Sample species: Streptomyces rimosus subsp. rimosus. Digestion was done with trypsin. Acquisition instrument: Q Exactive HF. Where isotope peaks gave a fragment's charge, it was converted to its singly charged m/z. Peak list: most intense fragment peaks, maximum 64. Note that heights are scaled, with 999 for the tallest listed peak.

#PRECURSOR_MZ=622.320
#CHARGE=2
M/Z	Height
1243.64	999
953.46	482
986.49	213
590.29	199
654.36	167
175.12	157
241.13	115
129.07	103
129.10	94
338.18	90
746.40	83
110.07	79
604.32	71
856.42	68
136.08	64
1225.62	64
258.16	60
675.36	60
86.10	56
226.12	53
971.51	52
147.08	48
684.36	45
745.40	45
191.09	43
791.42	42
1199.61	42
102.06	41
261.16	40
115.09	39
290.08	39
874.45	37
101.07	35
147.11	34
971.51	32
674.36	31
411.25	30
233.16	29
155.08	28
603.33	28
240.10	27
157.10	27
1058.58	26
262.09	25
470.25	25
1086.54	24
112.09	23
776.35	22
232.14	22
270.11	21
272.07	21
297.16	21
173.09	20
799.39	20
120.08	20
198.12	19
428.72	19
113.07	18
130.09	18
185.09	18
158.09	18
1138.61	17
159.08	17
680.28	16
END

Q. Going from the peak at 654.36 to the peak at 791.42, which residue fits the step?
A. The distance between the peaks is 137.06, which fits the residue mass of histidine (H), 137.06.

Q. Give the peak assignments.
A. 175.12 (y1 +R) | 590.29 (y4 +HMF) | 776.35 (y6 +AD) | 986.49 (y8 +PI) | 258.16 (b2 +TR) | 654.36 (b6) | 791.42 (b7 +H) | 158.09 (y1-NH3) | 241.13 (b2-NH3) | 338.18 (b3-NH3) | 1243.64 (prec) | 86.10 (imm(L/I)) | 110.07 (imm(H)) | 112.09 (imm(R-NH3)) | 120.08 (imm(F))

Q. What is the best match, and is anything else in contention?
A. TRPIADHMFR
Confidence: high
Competing matches: none in contention

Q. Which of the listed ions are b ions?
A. b2, b6 and b7.